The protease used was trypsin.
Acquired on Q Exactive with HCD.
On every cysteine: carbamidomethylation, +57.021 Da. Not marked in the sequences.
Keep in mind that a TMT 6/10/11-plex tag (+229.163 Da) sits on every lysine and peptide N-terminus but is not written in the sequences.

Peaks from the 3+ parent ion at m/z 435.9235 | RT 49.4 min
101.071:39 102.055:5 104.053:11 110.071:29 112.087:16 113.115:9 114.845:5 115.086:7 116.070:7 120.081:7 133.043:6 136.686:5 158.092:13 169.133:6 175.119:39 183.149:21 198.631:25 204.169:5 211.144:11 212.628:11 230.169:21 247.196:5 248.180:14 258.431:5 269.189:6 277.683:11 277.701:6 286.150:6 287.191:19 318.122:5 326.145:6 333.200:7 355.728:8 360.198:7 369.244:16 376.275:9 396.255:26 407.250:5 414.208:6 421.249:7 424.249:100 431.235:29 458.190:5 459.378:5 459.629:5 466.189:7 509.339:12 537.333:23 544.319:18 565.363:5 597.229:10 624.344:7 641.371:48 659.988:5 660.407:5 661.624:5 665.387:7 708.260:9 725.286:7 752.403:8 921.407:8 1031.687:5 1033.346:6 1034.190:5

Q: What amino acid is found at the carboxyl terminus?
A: R, that is, arginine.

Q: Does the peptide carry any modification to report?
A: None.

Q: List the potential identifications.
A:
1. GHLQPLAGQR | confident

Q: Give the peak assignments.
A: {"imm Q": 101.071, "imm H": 110.071, "imm R-NH3": 112.087, "y1-NH3": 158.092, "y1": 175.119, "PL-CO internal": 183.149, "PL internal": 211.144, "b2^2": 212.628, "cleaved tag": 230.169, "y2-NH3": 286.150, "b1": 287.191, "b4^2": 333.200, "y3": 360.198, "a2": 396.255, "y4-NH3": 414.208, "b2": 424.249, "y4": 431.235, "a3": 509.339, "b3": 537.333, "y5": 544.319, "y6-NH3": 624.344, "y6": 641.371, "b4": 665.387, "y7-NH3": 752.403}
Further peaks fit a co-eluting peptide: RPVQMMCR, charge 3, m/z 436.23; its peaks: y3 466.189, y4 597.229, y5 725.286, y7 921.407